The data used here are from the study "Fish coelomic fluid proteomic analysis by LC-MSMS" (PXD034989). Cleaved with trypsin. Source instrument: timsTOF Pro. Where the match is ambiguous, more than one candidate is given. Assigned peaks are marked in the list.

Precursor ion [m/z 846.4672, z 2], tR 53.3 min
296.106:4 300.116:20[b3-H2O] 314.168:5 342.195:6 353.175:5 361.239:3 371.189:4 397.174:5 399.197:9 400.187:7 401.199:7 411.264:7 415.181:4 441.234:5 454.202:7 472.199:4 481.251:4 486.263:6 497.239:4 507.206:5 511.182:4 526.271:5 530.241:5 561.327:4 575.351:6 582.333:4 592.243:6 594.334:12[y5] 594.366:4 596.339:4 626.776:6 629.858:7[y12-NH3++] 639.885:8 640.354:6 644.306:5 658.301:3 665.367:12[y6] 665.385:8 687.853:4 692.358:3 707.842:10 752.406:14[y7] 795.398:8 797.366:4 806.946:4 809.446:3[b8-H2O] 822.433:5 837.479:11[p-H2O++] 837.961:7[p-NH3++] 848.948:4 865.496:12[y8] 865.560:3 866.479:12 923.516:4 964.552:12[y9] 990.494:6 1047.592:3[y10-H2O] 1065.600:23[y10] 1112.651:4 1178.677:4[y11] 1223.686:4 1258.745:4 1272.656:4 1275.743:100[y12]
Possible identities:
- ETSVPLTVLSAPHNVK [99%]
Modifications: none | Error: -3.3 ppm | Intensity explained: 48% | Order not fixed by the main ion series: E1-V4, P12-K16